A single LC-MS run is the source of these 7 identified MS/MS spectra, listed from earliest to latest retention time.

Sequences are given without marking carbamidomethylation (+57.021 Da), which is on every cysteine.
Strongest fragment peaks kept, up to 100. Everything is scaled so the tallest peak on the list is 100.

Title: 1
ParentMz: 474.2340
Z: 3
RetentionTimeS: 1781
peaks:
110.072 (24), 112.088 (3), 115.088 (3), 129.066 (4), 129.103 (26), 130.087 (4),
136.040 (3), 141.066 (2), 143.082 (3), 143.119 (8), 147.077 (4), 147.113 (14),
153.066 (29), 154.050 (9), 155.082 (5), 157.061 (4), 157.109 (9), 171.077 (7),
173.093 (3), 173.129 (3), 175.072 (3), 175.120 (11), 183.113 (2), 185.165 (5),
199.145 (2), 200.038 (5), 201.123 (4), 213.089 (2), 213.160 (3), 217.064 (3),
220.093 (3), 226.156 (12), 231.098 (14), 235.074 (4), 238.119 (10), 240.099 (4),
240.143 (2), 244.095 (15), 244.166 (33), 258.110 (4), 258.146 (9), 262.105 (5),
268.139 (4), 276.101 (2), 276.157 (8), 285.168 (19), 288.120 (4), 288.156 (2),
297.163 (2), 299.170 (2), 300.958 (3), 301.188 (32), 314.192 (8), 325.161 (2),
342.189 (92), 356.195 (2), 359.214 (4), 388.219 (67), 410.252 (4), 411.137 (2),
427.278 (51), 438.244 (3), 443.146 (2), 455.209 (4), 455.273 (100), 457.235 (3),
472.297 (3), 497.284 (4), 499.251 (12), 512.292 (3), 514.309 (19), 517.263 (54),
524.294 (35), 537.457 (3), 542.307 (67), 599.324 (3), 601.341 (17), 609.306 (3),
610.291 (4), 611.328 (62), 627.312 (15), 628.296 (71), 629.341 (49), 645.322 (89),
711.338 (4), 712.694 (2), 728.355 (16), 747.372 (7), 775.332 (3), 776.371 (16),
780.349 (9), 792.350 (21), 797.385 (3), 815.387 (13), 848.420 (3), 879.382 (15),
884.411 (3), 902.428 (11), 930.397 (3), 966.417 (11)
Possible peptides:
* RQGISSM(ox)QESGPK 99%
Assignments: imm(R-NH3) 112.09, y1-H2O 129.10, y1-NH3 130.09, int(SS-CO) 147.08, y1 147.11, int(GP) 155.08, int(SS-H2O) 157.06, int(IS-CO) 173.13, int(SS) 175.07, int(IS-H2O) 183.11, int(IS) 201.12, int(SM(ox)-H2O) 217.06, y2-H2O 226.16, int(SM(ox)) 235.07, int(QE-H2O) 240.10, y2 244.17, int(QE) 258.11, int(GIS) 258.15, b2-NH3 268.14, int(M(ox)Q) 276.10, b2 285.17, int(ISS) 288.16, int(QGI) 299.17, y3 301.19, a3 314.19, b3-NH3 325.16, b3 342.19, y4 388.22, a4 427.28, b4-NH3 438.24, b4 455.27, y5-H2O 499.25, a5 514.31, y5 517.26, b5-H2O 524.29, b5 542.31, a6 601.34, b6-H2O 611.33, y6-H2O 627.31, y6-NH3 628.30, b6 629.34, y6 645.32, y7-CH4SO 728.36, y7-NH3 775.33, b7 776.37, y7 792.35, y8-CH4SO 815.39, y8 879.38, y9-CH4SO 902.43, y9 966.42

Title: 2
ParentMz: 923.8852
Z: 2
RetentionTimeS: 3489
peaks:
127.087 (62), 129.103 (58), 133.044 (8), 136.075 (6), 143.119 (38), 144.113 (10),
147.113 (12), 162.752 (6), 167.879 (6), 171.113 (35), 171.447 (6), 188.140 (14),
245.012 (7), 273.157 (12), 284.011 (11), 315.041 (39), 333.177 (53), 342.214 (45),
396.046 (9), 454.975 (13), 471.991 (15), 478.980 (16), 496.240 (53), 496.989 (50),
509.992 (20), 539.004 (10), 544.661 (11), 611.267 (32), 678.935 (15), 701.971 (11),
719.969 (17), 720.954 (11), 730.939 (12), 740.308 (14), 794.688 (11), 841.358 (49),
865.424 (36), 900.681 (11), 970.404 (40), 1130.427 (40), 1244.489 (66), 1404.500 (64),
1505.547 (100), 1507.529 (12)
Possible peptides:
* (carb)-GIKTCNCETEDYGEK 95%
Assignments: y1-H2O 129.10, imm(C(cam)) 133.04, imm(Y) 136.08, y1 147.11, y3 333.18, b3 342.21, y4 496.24, y5 611.27, y6 740.31, y7 841.36, y8 970.40, y9 1130.43, y10 1244.49, y11 1404.50, y12 1505.55

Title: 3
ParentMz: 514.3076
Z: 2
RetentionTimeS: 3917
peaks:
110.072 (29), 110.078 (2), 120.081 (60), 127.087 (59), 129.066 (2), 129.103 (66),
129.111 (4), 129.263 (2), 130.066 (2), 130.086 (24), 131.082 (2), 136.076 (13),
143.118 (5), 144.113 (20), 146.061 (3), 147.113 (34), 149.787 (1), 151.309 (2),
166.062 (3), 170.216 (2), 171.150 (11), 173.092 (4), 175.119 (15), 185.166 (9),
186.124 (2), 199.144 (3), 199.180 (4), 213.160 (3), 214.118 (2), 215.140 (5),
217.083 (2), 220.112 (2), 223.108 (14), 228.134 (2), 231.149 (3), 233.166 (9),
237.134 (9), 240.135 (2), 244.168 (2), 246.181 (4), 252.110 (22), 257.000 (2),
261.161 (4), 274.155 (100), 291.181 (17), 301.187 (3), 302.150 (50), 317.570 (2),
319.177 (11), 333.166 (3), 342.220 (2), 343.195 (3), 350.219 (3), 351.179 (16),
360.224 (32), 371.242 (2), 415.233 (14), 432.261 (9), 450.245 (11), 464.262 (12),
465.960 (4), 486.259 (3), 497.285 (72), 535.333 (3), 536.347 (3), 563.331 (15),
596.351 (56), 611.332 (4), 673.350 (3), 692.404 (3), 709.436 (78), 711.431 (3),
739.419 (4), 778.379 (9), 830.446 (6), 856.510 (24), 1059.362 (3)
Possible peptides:
* (carb)-KFLVHNVK 98%
Assignments: imm(H) 110.07, imm(F) 120.08, y1-H2O 129.10, y1-NH3 130.09, a1 144.11, y1 147.11, int(LV-CO) 185.17, int(NV-CO) 186.12, int(LV) 213.16, int(NV) 214.12, int(FL-CO) 233.17, int(VH) 237.13, y2 246.18, int(HN) 252.11, int(FL) 261.16, a2 291.18, b2-NH3 302.15, b2 319.18, y3-NH3 343.20, int(LVH) 350.22, int(VHN) 351.18, y3 360.22, b3-NH3 415.23, b3 432.26, int(VHNV) 450.25, int(LVHN) 464.26, y4 497.29, y5 596.35, y6-NH3 692.40, y6 709.44, y7 856.51

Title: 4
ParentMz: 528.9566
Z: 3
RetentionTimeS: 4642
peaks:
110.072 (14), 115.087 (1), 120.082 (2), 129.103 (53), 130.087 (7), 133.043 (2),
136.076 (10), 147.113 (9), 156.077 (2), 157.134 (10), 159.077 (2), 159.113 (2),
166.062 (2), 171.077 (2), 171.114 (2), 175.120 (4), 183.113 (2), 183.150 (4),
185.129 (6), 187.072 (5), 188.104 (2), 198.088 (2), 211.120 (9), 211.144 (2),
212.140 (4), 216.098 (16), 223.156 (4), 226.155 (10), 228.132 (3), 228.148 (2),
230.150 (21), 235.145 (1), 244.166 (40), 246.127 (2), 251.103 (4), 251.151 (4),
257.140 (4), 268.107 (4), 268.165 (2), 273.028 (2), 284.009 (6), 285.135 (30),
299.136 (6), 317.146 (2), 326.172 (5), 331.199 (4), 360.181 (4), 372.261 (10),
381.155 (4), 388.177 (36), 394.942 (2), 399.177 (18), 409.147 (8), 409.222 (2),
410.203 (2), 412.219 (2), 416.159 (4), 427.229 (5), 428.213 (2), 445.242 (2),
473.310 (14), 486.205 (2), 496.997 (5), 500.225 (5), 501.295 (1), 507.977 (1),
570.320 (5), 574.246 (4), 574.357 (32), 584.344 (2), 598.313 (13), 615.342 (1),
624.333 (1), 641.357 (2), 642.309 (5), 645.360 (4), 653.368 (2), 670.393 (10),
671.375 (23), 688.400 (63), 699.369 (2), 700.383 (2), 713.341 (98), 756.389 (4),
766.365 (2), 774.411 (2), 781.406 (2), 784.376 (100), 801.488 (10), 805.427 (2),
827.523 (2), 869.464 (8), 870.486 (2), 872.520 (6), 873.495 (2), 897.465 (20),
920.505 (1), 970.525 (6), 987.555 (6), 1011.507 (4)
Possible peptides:
* ARCPLDALNTTKPK 99%
Assignments: y1-H2O 129.10, y1-NH3 130.09, imm(C(cam)) 133.04, y1 147.11, int(AL-CO) 157.13, int(DA-CO) 159.08, int(PL-CO) 183.15, int(AL) 185.13, int(DA) 187.07, int(NT-CO) 188.10, int(NT-H2O) 198.09, b2-NH3 211.12, int(PL) 211.14, int(TK-H2O) 212.14, int(NT) 216.10, y2-H2O 226.16, b2 228.15, int(TK) 230.15, y2 244.17, int(NTT-H2O) 299.14, int(NTT) 317.15, int(PLD) 326.17, int(TTK) 331.20, a3 360.18, y3 372.26, b3 388.18, int(NTTK) 445.24, y4 473.31, int(CPLD) 486.21, a5 570.32, y5 574.36, b5 598.31, int(PLDALN) 624.33, y6-H2O 670.39, y6-NH3 671.38, y6 688.40, b6 713.34, a7 756.39, b7-H2O 766.37, b7 784.38, y7 801.49, a8 869.46, y8 872.52, b8 897.47, y9-NH3 970.53, y9 987.56, b9 1011.51

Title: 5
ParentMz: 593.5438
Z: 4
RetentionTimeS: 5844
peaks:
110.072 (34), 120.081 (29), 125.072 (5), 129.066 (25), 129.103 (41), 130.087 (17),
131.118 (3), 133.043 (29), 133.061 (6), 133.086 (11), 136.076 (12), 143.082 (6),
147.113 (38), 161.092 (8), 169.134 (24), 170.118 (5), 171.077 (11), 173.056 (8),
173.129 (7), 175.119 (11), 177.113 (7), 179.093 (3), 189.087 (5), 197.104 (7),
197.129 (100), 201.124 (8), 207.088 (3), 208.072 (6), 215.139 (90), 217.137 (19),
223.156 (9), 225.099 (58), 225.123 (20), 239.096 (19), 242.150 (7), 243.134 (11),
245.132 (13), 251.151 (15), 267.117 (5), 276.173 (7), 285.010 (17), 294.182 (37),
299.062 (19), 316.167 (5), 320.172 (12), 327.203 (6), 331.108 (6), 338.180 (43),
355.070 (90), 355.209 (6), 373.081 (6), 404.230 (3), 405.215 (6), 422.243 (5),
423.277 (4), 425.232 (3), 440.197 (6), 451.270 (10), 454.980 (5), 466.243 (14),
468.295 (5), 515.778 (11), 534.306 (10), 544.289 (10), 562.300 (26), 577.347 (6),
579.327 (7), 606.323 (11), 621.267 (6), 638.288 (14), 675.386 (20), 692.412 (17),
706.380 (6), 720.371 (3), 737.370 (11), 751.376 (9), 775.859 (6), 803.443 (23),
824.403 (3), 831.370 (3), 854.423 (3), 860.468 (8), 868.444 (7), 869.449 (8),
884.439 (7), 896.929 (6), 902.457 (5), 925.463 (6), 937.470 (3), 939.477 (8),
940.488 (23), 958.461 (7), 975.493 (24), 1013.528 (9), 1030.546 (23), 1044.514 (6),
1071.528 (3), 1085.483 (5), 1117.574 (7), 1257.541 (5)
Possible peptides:
* EILSHLQGDCTSPGRNPSQFK 90%
Assignments: imm(H) 110.07, imm(F) 120.08, y1-H2O 129.10, y1-NH3 130.09, imm(C(cam)) 133.04, y1 147.11, a2 215.14, b2-H2O 225.12, b2 243.13, y2-H2O 276.17, y2 294.18, int(LSH-H2O) 320.17, int(LSH) 338.18, y3-H2O 404.23, y3-NH3 405.22, y3 422.24, b4-H2O 425.23, int(ILSH) 451.27, int(SHLQ) 466.24, y9++ 515.78, b5-H2O 562.30, y5 606.32, b6-H2O 675.39, y6 720.37, y14++ 775.86, b7-H2O 803.44, y15-NH3++ 831.37, b8-H2O 860.47, b9-H2O 975.49, y9-NH3 1013.53, y9 1030.55, y10 1117.57

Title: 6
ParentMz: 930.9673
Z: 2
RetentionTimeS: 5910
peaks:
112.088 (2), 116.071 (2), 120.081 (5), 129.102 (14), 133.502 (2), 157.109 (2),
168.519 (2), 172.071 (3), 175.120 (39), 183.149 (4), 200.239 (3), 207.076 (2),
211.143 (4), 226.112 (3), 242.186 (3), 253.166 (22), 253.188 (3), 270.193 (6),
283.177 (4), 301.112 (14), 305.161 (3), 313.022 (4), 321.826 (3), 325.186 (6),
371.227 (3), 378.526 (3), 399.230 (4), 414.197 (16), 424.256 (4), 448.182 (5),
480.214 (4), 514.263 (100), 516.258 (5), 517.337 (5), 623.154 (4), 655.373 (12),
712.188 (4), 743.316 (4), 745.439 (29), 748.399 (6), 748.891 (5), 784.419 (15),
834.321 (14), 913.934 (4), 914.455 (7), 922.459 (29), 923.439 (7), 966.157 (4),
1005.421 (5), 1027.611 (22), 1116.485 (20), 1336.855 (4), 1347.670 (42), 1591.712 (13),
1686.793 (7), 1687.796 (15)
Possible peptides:
* IREDCCPGKPLNVFR 90%
Assignments: imm(R-NH3) 112.09, imm(F) 120.08, y1-H2O 157.11, y1 175.12, int(PL-CO) 183.15, int(PL) 211.14, b2-NH3 253.17, b2 270.19, int(PGK) 283.18, y2-NH3 305.16, int(PLN) 325.19, b3 399.23, int(PLNV) 424.26, b4 514.26, y6 745.44, b6 834.32, precursor-NH3++ 922.46, y9 1027.61, b9 1116.49, y11 1347.67, y13 1591.71, b14 1686.79, b14 13C 1687.80

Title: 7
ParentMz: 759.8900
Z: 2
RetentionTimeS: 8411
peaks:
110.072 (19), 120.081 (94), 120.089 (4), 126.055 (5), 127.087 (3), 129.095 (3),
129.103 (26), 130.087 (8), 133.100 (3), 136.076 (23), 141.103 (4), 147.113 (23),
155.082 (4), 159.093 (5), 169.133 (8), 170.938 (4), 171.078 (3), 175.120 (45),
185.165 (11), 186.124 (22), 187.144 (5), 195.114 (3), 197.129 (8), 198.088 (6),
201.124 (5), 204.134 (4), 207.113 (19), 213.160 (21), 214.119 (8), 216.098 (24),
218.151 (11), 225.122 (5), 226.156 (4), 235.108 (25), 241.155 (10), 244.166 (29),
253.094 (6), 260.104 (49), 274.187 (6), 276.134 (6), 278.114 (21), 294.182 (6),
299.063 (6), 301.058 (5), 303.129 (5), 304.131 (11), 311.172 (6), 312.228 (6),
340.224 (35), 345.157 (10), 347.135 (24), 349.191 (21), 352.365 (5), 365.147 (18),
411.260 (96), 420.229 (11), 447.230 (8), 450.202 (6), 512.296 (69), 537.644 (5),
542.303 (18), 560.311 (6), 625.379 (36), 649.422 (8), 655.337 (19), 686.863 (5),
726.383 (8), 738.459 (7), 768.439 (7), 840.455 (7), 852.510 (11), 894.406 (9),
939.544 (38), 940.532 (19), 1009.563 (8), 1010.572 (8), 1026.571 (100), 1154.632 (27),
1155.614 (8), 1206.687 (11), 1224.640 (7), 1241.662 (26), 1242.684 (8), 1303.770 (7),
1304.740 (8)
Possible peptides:
* (carb)-SFSQSSNLITHVR 99%
Assignments: imm(H) 110.07, imm(F) 120.08, y1 175.12, int(SQ-H2O) 198.09, int(FS-CO) 207.11, int(SQ) 216.10, int(FS) 235.11, b2-H2O 260.10, y2 274.19, b2 278.11, int(SQS) 303.13, b3-H2O 347.14, b3 365.15, int(FSQS) 450.20, y4 512.30, y5 625.38, y6 738.46, y7 852.51, b8 894.41, y8 939.54, y9 1026.57, y10 1154.63, y11-NH3 1224.64, y11 1241.66

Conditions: The sample originates from Homo sapiens. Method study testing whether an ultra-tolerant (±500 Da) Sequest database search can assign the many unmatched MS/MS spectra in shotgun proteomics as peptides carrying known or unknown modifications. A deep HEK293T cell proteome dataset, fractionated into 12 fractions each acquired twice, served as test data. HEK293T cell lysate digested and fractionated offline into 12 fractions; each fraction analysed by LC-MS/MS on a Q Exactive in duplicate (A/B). Recorded for this sample: strain: HEK293T; material: cells; method: Q Exactive, data-dependent MS/MS. For digestion, trypsin was used. The fragmentation method was HCD.